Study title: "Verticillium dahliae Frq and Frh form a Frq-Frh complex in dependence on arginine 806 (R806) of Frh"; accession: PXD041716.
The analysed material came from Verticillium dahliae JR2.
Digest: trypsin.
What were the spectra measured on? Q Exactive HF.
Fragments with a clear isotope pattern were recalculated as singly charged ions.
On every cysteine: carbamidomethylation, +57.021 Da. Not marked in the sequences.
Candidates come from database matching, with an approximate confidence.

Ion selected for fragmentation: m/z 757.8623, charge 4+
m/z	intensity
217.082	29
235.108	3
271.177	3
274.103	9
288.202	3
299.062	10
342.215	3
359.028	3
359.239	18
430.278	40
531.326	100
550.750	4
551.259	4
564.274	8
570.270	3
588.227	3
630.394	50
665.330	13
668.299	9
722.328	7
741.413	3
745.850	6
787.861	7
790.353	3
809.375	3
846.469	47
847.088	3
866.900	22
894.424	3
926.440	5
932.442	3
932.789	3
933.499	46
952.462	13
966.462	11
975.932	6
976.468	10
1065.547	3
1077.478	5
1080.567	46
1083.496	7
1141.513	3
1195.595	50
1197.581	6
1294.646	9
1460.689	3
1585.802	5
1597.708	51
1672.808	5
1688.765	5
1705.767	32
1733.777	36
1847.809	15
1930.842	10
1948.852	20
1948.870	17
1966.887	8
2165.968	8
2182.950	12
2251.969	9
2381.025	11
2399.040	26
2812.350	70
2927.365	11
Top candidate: not identified
Measured neutral mass: 3027.420 Da